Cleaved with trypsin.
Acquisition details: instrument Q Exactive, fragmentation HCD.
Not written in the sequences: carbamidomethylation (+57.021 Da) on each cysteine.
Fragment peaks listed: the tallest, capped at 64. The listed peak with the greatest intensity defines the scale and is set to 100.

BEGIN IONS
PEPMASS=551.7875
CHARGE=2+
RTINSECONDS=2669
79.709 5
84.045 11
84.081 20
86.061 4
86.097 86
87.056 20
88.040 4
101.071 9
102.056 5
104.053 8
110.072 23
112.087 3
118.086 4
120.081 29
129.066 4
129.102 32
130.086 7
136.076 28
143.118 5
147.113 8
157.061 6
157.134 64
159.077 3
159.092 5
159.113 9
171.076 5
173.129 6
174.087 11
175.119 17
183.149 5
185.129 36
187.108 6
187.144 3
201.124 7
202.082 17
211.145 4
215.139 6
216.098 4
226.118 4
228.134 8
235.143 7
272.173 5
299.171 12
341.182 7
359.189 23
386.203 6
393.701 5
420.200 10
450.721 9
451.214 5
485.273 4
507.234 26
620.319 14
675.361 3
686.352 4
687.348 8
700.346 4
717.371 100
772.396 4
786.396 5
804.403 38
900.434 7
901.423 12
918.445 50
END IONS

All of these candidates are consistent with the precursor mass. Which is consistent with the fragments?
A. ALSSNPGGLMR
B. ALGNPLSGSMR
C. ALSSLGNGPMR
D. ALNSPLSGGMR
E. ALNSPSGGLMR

ALNSPLSGGMR, option D.

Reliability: very high, 99%
Ion assignments: 86.097 -> immonium L/I; 87.056 -> immonium N; 104.053 -> immonium M; 112.087 -> immonium R-NH3; 157.134 -> a2; 173.129 -> internal LS-CO; 174.087 -> internal NS-CO; 175.119 -> y1; 183.149 -> internal PL-CO; 185.129 -> b2; 201.124 -> internal LS; 202.082 -> internal NS; 211.145 -> internal PL; 228.134 -> internal LN; 299.171 -> b3; 359.189 -> y7 2+; 386.203 -> b4; 393.701 -> y8-H2O 2+; 420.200 -> y4; 450.721 -> y9-H2O 2+; 451.214 -> y9-NH3 2+; 507.234 -> y5; 620.319 -> y6; 700.346 -> y7-NH3; 717.371 -> y7; 786.396 -> y8-H2O; 804.403 -> y8; 900.434 -> y9-H2O; 901.423 -> y9-NH3; 918.445 -> y9